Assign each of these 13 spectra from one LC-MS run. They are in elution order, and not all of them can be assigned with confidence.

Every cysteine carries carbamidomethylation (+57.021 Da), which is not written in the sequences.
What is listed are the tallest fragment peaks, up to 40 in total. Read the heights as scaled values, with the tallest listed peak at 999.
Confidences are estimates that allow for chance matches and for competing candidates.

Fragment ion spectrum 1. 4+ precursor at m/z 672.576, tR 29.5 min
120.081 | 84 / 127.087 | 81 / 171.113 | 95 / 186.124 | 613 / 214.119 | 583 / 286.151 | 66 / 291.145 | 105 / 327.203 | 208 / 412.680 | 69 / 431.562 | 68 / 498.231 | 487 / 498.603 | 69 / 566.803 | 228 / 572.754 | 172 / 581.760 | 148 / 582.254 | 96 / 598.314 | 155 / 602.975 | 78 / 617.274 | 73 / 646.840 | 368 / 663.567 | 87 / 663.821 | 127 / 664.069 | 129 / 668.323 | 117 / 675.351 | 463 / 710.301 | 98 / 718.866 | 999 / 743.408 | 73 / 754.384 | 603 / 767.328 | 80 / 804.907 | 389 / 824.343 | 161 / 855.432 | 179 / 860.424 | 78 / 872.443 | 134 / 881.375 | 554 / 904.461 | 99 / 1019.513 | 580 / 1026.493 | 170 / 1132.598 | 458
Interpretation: REPDPN[Deamidated]GGGPTTASGPPAAAEEAQRPR (confidence 0.99)
Labelled peaks:
120.081 | 84 none / 127.087 | 81 none / 171.113 | 95 none / 186.124 | 613 none / 214.119 | 583 int(AAA) / 286.151 | 66 b2 / 291.145 | 105 none / 327.203 | 208 none / 412.680 | 69 b8++ / 431.562 | 68 y12+++ / 498.231 | 487 b4 / 498.603 | 69 none / 566.803 | 228 none / 572.754 | 172 none / 581.760 | 148 b12-H2O++ / 582.254 | 96 b12-NH3++ / 598.314 | 155 y11++ / 602.975 | 78 y18+++ / 617.274 | 73 b13-H2O++ / 646.840 | 368 y12++ / 663.567 | 87 none / 663.821 | 127 none / 664.069 | 129 none / 668.323 | 117 precursor-NH3++++ / 675.351 | 463 y13++ / 710.301 | 98 none / 718.866 | 999 y14++ / 743.408 | 73 none / 754.384 | 603 y15++ / 767.328 | 80 b7 / 804.907 | 389 y16++ / 824.343 | 161 none / 855.432 | 179 y17++ / 860.424 | 78 none / 872.443 | 134 none / 881.375 | 554 b9 / 904.461 | 99 none / 1019.513 | 580 none / 1026.493 | 170 none / 1132.598 | 458 none

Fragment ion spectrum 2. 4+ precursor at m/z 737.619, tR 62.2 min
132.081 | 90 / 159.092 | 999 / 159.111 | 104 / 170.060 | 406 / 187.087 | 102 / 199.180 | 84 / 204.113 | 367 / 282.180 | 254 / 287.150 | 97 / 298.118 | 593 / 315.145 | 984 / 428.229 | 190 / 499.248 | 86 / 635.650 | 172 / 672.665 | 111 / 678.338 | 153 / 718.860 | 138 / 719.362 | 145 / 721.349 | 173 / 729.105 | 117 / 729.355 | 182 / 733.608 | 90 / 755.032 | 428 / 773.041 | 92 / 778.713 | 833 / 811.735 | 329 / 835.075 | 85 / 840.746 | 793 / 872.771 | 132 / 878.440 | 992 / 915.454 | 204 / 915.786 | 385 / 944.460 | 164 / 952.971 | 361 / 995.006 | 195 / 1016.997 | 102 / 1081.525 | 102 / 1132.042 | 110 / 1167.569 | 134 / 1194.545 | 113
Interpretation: WQLSVATEQPELEGPREGYGGFRGQR (confidence 0.90)
Labelled peaks:
132.081 | 90 none / 159.092 | 999 imm. W / 159.111 | 104 none / 170.060 | 406 none / 187.087 | 102 none / 199.180 | 84 none / 204.113 | 367 none / 282.180 | 254 none / 287.150 | 97 a2 / 298.118 | 593 b2-NH3 / 315.145 | 984 b2 / 428.229 | 190 b3 / 499.248 | 86 y9++ / 635.650 | 172 y17+++ / 672.665 | 111 none / 678.338 | 153 y18+++ / 718.860 | 138 y13++ / 719.362 | 145 y13++ isotope / 721.349 | 173 y19+++ / 729.105 | 117 none / 729.355 | 182 none / 733.608 | 90 none / 755.032 | 428 y20+++ / 773.041 | 92 none / 778.713 | 833 y21+++ / 811.735 | 329 y22+++ / 835.075 | 85 none / 840.746 | 793 y23+++ / 872.771 | 132 none / 878.440 | 992 y24+++ / 915.454 | 204 b8 / 915.786 | 385 none / 944.460 | 164 y17-NH3++ / 952.971 | 361 y17++ / 995.006 | 195 none / 1016.997 | 102 y18++ / 1081.525 | 102 y19++ / 1132.042 | 110 y20++ / 1167.569 | 134 y21++ / 1194.545 | 113 none

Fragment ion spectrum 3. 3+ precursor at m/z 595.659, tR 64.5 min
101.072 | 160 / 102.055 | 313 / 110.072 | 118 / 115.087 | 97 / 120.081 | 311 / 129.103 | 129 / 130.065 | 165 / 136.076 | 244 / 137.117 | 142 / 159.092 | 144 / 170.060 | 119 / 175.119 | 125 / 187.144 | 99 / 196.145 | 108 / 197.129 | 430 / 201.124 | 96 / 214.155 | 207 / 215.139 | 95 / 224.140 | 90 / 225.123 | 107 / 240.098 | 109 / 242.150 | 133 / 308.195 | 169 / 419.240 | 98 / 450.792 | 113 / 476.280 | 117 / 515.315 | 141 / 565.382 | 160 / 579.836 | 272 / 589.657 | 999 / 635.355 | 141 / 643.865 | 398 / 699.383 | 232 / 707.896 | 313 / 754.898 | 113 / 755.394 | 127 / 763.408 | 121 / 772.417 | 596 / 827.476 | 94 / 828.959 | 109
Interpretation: QLEQQEEILRVPFR (confidence 0.99)
Labelled peaks:
101.072 | 160 a1 / 102.055 | 313 imm. E / 110.072 | 118 none / 115.087 | 97 none / 120.081 | 311 imm. F / 129.103 | 129 none / 130.065 | 165 none / 136.076 | 244 none / 137.117 | 142 none / 159.092 | 144 none / 170.060 | 119 none / 175.119 | 125 y1 / 187.144 | 99 none / 196.145 | 108 none / 197.129 | 430 int(VP) / 201.124 | 96 none / 214.155 | 207 a2 / 215.139 | 95 none / 224.140 | 90 b2-H2O / 225.123 | 107 b2-NH3 / 240.098 | 109 none / 242.150 | 133 b2 / 308.195 | 169 none / 419.240 | 98 y3 / 450.792 | 113 y7++ / 476.280 | 117 none / 515.315 | 141 y8++ / 565.382 | 160 none / 579.836 | 272 y9++ / 589.657 | 999 precursor-H2O+++ / 635.355 | 141 y10-NH3++ / 643.865 | 398 y10++ / 699.383 | 232 y11-NH3++ / 707.896 | 313 y11++ / 754.898 | 113 none / 755.394 | 127 none / 763.408 | 121 y12-H2O++ / 772.417 | 596 y12++ / 827.476 | 94 none / 828.959 | 109 y13++

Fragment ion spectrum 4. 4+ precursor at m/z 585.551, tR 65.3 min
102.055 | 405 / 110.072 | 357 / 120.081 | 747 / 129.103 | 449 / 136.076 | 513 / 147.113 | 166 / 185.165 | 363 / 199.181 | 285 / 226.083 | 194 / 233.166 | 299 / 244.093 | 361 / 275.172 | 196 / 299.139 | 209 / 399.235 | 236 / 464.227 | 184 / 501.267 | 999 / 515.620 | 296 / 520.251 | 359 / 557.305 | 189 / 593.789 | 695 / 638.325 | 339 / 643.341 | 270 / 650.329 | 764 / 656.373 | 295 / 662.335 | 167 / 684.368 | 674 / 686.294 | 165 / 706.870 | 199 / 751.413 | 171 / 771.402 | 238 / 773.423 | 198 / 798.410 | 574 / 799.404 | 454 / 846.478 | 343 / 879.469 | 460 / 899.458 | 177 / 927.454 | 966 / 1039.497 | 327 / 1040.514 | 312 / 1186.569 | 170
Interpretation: RIEGEVNEILFCQLHPEQK (confidence 0.99)
Labelled peaks:
102.055 | 405 imm. E / 110.072 | 357 imm. H / 120.081 | 747 imm. F / 129.103 | 449 y1-H2O / 136.076 | 513 none / 147.113 | 166 y1 / 185.165 | 363 none / 199.181 | 285 none / 226.083 | 194 int(NE-H2O) / 233.166 | 299 none / 244.093 | 361 int(NE) / 275.172 | 196 y2 / 299.139 | 209 none / 399.235 | 236 b3 / 464.227 | 184 b8++ / 501.267 | 999 y4 / 515.620 | 296 none / 520.251 | 359 y8++ / 557.305 | 189 none / 593.789 | 695 y9++ / 638.325 | 339 y5 / 643.341 | 270 none / 650.329 | 764 y10++ / 656.373 | 295 a6 / 662.335 | 167 none / 684.368 | 674 b6 / 686.294 | 165 none / 706.870 | 199 y11++ / 751.413 | 171 y6 / 771.402 | 238 none / 773.423 | 198 none / 798.410 | 574 b7 / 799.404 | 454 none / 846.478 | 343 none / 879.469 | 460 y7 / 899.458 | 177 a8 / 927.454 | 966 b8 / 1039.497 | 327 y8 / 1040.514 | 312 none / 1186.569 | 170 y9

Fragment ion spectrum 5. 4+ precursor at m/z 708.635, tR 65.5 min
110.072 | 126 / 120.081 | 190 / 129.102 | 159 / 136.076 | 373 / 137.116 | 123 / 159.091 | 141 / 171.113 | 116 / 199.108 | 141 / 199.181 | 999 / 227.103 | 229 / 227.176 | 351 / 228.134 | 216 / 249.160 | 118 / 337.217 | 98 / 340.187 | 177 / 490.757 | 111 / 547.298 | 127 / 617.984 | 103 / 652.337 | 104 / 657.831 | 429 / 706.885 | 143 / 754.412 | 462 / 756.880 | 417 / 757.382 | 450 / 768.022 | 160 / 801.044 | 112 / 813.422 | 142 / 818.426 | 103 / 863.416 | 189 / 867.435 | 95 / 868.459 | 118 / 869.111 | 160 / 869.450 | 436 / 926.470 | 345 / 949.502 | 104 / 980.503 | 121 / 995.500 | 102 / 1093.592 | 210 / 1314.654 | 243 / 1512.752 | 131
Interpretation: IIPDSKINVPELPTPDEDNKLEVQK (confidence 0.60) or something else (confidence 0.40)
Labelled peaks:
110.072 | 126 none / 120.081 | 190 none / 129.102 | 159 y1-H2O / 136.076 | 373 none / 137.116 | 123 none / 159.091 | 141 none / 171.113 | 116 none / 199.108 | 141 none / 199.181 | 999 a2 / 227.103 | 229 none / 227.176 | 351 b2 / 228.134 | 216 none / 249.160 | 118 none / 337.217 | 98 none / 340.187 | 177 int(PEL) / 490.757 | 111 none / 547.298 | 127 none / 617.984 | 103 y16+++ / 652.337 | 104 none / 657.831 | 429 y11++ / 706.885 | 143 none / 754.412 | 462 none / 756.880 | 417 y13++ / 757.382 | 450 y13++ isotope / 768.022 | 160 none / 801.044 | 112 none / 813.422 | 142 y14++ / 818.426 | 103 none / 863.416 | 189 none / 867.435 | 95 none / 868.459 | 118 none / 869.111 | 160 y23+++ / 869.450 | 436 y23+++ isotope / 926.470 | 345 y16++ / 949.502 | 104 none / 980.503 | 121 none / 995.500 | 102 none / 1093.592 | 210 none / 1314.654 | 243 y11 / 1512.752 | 131 y13

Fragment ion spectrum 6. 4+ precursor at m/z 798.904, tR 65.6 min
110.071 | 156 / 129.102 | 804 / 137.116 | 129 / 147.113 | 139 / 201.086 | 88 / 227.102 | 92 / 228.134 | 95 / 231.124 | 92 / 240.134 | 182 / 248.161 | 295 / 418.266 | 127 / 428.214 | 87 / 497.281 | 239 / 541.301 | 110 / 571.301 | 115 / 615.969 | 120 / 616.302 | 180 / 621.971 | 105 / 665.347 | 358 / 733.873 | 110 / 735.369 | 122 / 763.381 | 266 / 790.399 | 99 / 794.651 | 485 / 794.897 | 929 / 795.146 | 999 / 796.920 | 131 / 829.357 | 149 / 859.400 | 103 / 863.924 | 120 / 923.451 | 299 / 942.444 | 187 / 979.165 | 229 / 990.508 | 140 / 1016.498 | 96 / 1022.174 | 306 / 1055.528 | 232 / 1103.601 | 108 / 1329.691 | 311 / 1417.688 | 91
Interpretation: KEYEEIMRDYIQKHPELNISEEGITK (confidence 0.90)
Labelled peaks:
110.071 | 156 imm. H / 129.102 | 804 y1-H2O / 137.116 | 129 none / 147.113 | 139 y1 / 201.086 | 88 none / 227.102 | 92 int(PE) / 228.134 | 95 int(LN) / 231.124 | 92 none / 240.134 | 182 b2-H2O / 248.161 | 295 y2 / 418.266 | 127 y4 / 428.214 | 87 none / 497.281 | 239 none / 541.301 | 110 none / 571.301 | 115 none / 615.969 | 120 none / 616.302 | 180 none / 621.971 | 105 b14+++ / 665.347 | 358 y12++ / 733.873 | 110 y13++ / 735.369 | 122 none / 763.381 | 266 y7 / 790.399 | 99 none / 794.651 | 485 precursor-NH3++++ / 794.897 | 929 precursor-NH3++++ isotope / 795.146 | 999 precursor-NH3++++ 2nd isotope / 796.920 | 131 none / 829.357 | 149 none / 859.400 | 103 none / 863.924 | 120 b13++ / 923.451 | 299 b14-H2O++ / 942.444 | 187 none / 979.165 | 229 y24+++ / 990.508 | 140 y9 / 1016.498 | 96 none / 1022.174 | 306 y25+++ / 1055.528 | 232 none / 1103.601 | 108 y10 / 1329.691 | 311 y12 / 1417.688 | 91 none

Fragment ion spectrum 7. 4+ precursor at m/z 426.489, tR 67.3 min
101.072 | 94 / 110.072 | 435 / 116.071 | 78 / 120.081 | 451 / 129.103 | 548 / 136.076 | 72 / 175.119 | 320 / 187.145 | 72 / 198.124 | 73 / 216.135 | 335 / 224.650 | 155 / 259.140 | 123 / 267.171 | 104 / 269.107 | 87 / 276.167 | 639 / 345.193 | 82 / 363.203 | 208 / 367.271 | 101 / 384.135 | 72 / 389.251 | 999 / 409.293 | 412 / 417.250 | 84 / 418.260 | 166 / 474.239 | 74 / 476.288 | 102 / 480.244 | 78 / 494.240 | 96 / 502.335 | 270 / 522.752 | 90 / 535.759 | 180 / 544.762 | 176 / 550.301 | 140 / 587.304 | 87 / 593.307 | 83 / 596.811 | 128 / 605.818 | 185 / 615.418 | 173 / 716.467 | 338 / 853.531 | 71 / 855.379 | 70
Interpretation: SKFLQDMHTLLLTR (confidence 0.99)
Labelled peaks:
101.072 | 94 imm. Q / 110.072 | 435 imm. H / 116.071 | 78 none / 120.081 | 451 imm. F / 129.103 | 548 none / 136.076 | 72 none / 175.119 | 320 y1 / 187.145 | 72 none / 198.124 | 73 b2-H2O / 216.135 | 335 b2 / 224.650 | 155 none / 259.140 | 123 y2-NH3 / 267.171 | 104 none / 269.107 | 87 int(MH) / 276.167 | 639 y2 / 345.193 | 82 b3-H2O / 363.203 | 208 b3 / 367.271 | 101 none / 384.135 | 72 int(DMH) / 389.251 | 999 y3 / 409.293 | 412 none / 417.250 | 84 none / 418.260 | 166 y7-H2O++ / 474.239 | 74 none / 476.288 | 102 b4 / 480.244 | 78 none / 494.240 | 96 b8++ / 502.335 | 270 y4 / 522.752 | 90 none / 535.759 | 180 b9-H2O++ / 544.762 | 176 b9++ / 550.301 | 140 y9++ / 587.304 | 87 none / 593.307 | 83 none / 596.811 | 128 none / 605.818 | 185 y10-NH3++ / 615.418 | 173 y5 / 716.467 | 338 y6 / 853.531 | 71 y7 / 855.379 | 70 none

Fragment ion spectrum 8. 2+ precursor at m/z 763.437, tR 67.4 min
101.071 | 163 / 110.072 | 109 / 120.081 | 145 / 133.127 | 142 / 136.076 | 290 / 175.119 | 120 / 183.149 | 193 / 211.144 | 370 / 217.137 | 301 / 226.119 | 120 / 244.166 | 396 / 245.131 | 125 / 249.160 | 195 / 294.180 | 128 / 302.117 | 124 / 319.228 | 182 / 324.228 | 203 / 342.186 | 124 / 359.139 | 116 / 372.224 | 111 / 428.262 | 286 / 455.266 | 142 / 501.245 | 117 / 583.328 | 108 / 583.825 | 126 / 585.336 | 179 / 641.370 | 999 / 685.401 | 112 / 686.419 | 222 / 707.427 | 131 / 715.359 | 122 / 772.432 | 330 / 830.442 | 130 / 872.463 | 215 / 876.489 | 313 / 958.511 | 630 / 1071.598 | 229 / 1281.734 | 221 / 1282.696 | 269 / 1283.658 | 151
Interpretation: MLPLIWSKEPGVR (confidence 0.99)
Labelled peaks:
101.071 | 163 none / 110.072 | 109 none / 120.081 | 145 none / 133.127 | 142 none / 136.076 | 290 none / 175.119 | 120 y1 / 183.149 | 193 int(LP-CO) / 211.144 | 370 int(LP) / 217.137 | 301 a2 / 226.119 | 120 none / 244.166 | 396 none / 245.131 | 125 b2 / 249.160 | 195 none / 294.180 | 128 none / 302.117 | 124 none / 319.228 | 182 none / 324.228 | 203 int(LPL) / 342.186 | 124 b3 / 359.139 | 116 none / 372.224 | 111 none / 428.262 | 286 y4 / 455.266 | 142 b4 / 501.245 | 117 none / 583.328 | 108 none / 583.825 | 126 none / 585.336 | 179 none / 641.370 | 999 y11++ / 685.401 | 112 y6 / 686.419 | 222 none / 707.427 | 131 none / 715.359 | 122 none / 772.432 | 330 y7 / 830.442 | 130 none / 872.463 | 215 none / 876.489 | 313 none / 958.511 | 630 y8 / 1071.598 | 229 y9 / 1281.734 | 221 y11 / 1282.696 | 269 none / 1283.658 | 151 none

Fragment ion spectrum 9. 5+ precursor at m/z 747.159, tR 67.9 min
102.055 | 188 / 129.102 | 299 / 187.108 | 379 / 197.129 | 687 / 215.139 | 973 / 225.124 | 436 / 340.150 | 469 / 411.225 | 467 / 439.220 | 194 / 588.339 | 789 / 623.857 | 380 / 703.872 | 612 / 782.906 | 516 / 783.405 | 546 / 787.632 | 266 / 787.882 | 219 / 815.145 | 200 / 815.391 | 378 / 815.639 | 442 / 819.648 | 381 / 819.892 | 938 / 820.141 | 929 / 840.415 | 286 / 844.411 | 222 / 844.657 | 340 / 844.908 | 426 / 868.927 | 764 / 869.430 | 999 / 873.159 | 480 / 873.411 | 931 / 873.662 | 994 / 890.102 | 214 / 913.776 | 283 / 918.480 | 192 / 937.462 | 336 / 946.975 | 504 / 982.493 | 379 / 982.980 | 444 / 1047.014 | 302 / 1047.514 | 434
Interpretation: ELDVEEAHAASTEEKEAGVGN[Deamidated]GTCAPVRLPFSGFR (confidence 0.90)
Labelled peaks:
102.055 | 188 a1 / 129.102 | 299 none / 187.108 | 379 none / 197.129 | 687 none / 215.139 | 973 a2 / 225.124 | 436 b2-H2O / 340.150 | 469 b3-H2O / 411.225 | 467 none / 439.220 | 194 b4-H2O / 588.339 | 789 y10++ / 623.857 | 380 y11++ / 703.872 | 612 y12++ / 782.906 | 516 y14++ / 783.405 | 546 y14++ isotope / 787.632 | 266 none / 787.882 | 219 none / 815.145 | 200 none / 815.391 | 378 none / 815.639 | 442 none / 819.648 | 381 none / 819.892 | 938 none / 820.141 | 929 none / 840.415 | 286 y15++ / 844.411 | 222 none / 844.657 | 340 none / 844.908 | 426 none / 868.927 | 764 y16++ / 869.430 | 999 y16++ isotope / 873.159 | 480 none / 873.411 | 931 none / 873.662 | 994 none / 890.102 | 214 none / 913.776 | 283 none / 918.480 | 192 none / 937.462 | 336 none / 946.975 | 504 y18++ / 982.493 | 379 y19++ / 982.980 | 444 none / 1047.014 | 302 y20++ / 1047.514 | 434 y20++ isotope

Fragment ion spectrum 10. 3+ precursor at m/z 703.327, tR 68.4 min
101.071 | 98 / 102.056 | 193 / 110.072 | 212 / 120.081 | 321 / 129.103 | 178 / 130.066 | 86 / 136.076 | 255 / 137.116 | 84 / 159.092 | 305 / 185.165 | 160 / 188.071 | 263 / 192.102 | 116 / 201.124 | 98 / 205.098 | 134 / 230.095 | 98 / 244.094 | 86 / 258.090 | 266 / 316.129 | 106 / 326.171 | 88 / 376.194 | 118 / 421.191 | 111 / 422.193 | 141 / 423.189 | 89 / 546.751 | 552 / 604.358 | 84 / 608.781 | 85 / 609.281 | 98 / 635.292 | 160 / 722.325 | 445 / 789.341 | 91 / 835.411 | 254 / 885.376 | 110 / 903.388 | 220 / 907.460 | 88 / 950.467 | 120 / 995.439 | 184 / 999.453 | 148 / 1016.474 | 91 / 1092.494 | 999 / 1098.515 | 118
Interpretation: QAMSLEENLPCISCVSNR (confidence 0.90)
Labelled peaks:
101.071 | 98 a1 / 102.056 | 193 imm. E / 110.072 | 212 none / 120.081 | 321 none / 129.103 | 178 none / 130.066 | 86 none / 136.076 | 255 none / 137.116 | 84 none / 159.092 | 305 none / 185.165 | 160 none / 188.071 | 263 none / 192.102 | 116 none / 201.124 | 98 int(SL) / 205.098 | 134 none / 230.095 | 98 int(PC-CO) / 244.094 | 86 int(EN) / 258.090 | 266 int(PC) / 316.129 | 106 none / 326.171 | 88 none / 376.194 | 118 y3 / 421.191 | 111 none / 422.193 | 141 none / 423.189 | 89 none / 546.751 | 552 y9++ / 604.358 | 84 none / 608.781 | 85 none / 609.281 | 98 none / 635.292 | 160 y5 / 722.325 | 445 y6 / 789.341 | 91 b7 / 835.411 | 254 y7 / 885.376 | 110 b8-H2O / 903.388 | 220 b8 / 907.460 | 88 none / 950.467 | 120 none / 995.439 | 184 y8 / 999.453 | 148 b9-NH3 / 1016.474 | 91 b9 / 1092.494 | 999 y9 / 1098.515 | 118 none

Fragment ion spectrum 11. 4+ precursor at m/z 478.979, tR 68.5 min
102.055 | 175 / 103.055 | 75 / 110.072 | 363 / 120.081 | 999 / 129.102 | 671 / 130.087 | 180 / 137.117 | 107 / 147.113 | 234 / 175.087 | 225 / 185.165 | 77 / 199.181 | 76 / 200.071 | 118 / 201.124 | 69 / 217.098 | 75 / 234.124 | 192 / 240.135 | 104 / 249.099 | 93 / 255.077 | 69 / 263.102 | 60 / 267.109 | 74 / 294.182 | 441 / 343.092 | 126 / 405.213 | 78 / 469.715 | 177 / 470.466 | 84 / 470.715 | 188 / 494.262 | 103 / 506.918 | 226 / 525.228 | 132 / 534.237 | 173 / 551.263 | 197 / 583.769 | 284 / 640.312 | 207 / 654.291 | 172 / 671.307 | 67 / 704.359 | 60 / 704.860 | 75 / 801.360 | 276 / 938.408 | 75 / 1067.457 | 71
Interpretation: NFDEKLVEHFCAEFK (confidence 0.99)
Labelled peaks:
102.055 | 175 imm. E / 103.055 | 75 none / 110.072 | 363 imm. H / 120.081 | 999 imm. F / 129.102 | 671 y1-H2O / 130.087 | 180 y1-NH3 / 137.117 | 107 none / 147.113 | 234 y1 / 175.087 | 225 none / 185.165 | 77 none / 199.181 | 76 none / 200.071 | 118 none / 201.124 | 69 none / 217.098 | 75 none / 234.124 | 192 a2 / 240.135 | 104 none / 249.099 | 93 int(EH-H2O) / 255.077 | 69 none / 263.102 | 60 int(FD) / 267.109 | 74 int(EH) / 294.182 | 441 y2 / 343.092 | 126 none / 405.213 | 78 y3-H2O / 469.715 | 177 y7++ / 470.466 | 84 none / 470.715 | 188 none / 494.262 | 103 y4 / 506.918 | 226 none / 525.228 | 132 y8-H2O++ / 534.237 | 173 y8++ / 551.263 | 197 y13+++ / 583.769 | 284 y9++ / 640.312 | 207 y10++ / 654.291 | 172 y5 / 671.307 | 67 none / 704.359 | 60 y11++ / 704.860 | 75 y11++ isotope / 801.360 | 276 y6 / 938.408 | 75 none / 1067.457 | 71 y8

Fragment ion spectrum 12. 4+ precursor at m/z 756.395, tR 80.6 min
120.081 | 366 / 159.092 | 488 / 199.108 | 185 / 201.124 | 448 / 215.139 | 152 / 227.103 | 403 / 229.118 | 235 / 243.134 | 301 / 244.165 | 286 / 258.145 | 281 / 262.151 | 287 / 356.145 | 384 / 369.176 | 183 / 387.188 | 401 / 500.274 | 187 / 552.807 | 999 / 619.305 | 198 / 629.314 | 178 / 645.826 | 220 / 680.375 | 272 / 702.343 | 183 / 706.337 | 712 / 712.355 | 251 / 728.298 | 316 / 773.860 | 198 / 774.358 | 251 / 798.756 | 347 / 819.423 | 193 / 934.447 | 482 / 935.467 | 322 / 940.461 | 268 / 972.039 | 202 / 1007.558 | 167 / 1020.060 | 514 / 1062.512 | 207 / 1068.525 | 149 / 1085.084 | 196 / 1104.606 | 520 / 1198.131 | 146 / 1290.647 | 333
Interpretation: SGLELEPEEPPGWRELVPPDTLHSLPK (confidence 0.90)
Labelled peaks:
120.081 | 366 none / 159.092 | 488 imm. W / 199.108 | 185 none / 201.124 | 448 none / 215.139 | 152 none / 227.103 | 403 none / 229.118 | 235 none / 243.134 | 301 none / 244.165 | 286 y2 / 258.145 | 281 b3 / 262.151 | 287 none / 356.145 | 384 int(EPE) / 369.176 | 183 b4-H2O / 387.188 | 401 b4 / 500.274 | 187 b5 / 552.807 | 999 y10++ / 619.305 | 198 none / 629.314 | 178 b6 / 645.826 | 220 none / 680.375 | 272 y18+++ / 702.343 | 183 none / 706.337 | 712 none / 712.355 | 251 none / 728.298 | 316 none / 773.860 | 198 none / 774.358 | 251 none / 798.756 | 347 y21+++ / 819.423 | 193 none / 934.447 | 482 none / 935.467 | 322 none / 940.461 | 268 none / 972.039 | 202 none / 1007.558 | 167 y9 / 1020.060 | 514 y18++ / 1062.512 | 207 none / 1068.525 | 149 none / 1085.084 | 196 none / 1104.606 | 520 y10 / 1198.131 | 146 none / 1290.647 | 333 none
Probably co-isolated: EVFGSSLPSNWQDISLEDSR, 3+, precursor 756.03. Ions: 229.118 b2, 262.151 y2, 619.305 y5, 706.337 y6, 819.423 y7, 934.447 y8, 1062.512 y9

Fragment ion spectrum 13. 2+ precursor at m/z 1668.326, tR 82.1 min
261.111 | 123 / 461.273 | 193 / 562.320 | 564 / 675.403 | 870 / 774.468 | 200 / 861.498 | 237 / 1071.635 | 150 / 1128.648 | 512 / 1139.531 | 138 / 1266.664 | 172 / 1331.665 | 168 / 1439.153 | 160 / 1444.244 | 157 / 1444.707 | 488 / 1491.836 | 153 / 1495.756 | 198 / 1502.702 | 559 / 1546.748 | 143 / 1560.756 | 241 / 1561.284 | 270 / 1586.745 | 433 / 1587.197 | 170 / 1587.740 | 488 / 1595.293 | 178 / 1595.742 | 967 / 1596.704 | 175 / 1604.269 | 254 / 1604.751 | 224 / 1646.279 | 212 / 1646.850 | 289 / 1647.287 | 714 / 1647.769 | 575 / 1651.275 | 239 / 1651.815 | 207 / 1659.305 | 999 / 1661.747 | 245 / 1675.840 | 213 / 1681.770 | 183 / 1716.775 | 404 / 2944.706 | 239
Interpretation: SEMTPEELQKREEEEFNTGPLSVLTQSVK (confidence 0.90)
Labelled peaks:
261.111 | 123 none / 461.273 | 193 y4 / 562.320 | 564 y5 / 675.403 | 870 y6 / 774.468 | 200 y7 / 861.498 | 237 y8 / 1071.635 | 150 y10 / 1128.648 | 512 y11 / 1139.531 | 138 none / 1266.664 | 172 y22++ / 1331.665 | 168 none / 1439.153 | 160 none / 1444.244 | 157 y25++ / 1444.707 | 488 none / 1491.836 | 153 none / 1495.756 | 198 none / 1502.702 | 559 none / 1546.748 | 143 none / 1560.756 | 241 none / 1561.284 | 270 none / 1586.745 | 433 b28-NH3++ / 1587.197 | 170 none / 1587.740 | 488 b13 / 1595.293 | 178 b28++ / 1595.742 | 967 none / 1596.704 | 175 none / 1604.269 | 254 none / 1604.751 | 224 none / 1646.279 | 212 none / 1646.850 | 289 none / 1647.287 | 714 none / 1647.769 | 575 none / 1651.275 | 239 none / 1651.815 | 207 none / 1659.305 | 999 precursor-H2O++ / 1661.747 | 245 none / 1675.840 | 213 none / 1681.770 | 183 none / 1716.775 | 404 b14 / 2944.706 | 239 none

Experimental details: This sample is of Homo sapiens origin. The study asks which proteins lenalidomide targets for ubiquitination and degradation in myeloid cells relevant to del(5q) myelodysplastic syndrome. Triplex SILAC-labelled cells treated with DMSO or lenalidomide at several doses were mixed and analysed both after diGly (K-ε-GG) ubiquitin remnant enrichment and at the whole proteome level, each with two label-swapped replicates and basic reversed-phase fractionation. Conditions of this sample: extract: whole proteome; method: triplex SILAC (light/medium/heavy), basic reversed-phase fractionation, Q Exactive; silac mix: light DMSO, medium lenalidomide 1 uM, heavy lenalidomide 10 uM; fraction: 08. The protease used was trypsin. The experiment used HCD for fragmentation.